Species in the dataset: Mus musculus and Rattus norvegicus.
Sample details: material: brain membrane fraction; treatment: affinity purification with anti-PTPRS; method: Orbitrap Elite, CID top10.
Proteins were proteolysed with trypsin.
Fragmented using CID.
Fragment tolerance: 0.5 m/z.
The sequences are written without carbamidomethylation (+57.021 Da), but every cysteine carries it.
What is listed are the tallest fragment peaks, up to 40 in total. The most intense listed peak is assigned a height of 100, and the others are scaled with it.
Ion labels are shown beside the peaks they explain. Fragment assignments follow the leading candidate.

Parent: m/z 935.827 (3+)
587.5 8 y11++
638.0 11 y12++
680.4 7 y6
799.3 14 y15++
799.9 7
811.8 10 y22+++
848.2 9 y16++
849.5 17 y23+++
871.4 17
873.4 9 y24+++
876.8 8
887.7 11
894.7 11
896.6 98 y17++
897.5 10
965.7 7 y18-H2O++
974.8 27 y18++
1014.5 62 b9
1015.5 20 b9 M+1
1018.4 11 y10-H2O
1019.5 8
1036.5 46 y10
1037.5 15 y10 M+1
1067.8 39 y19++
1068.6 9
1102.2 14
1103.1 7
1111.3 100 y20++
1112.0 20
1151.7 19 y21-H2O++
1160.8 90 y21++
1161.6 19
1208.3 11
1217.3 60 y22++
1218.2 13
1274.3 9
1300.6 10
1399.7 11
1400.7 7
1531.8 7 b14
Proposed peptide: STAILVSWRPPPPETHN(deam)GALVGYSVR, likely
Neutral mass: 2804.459 Da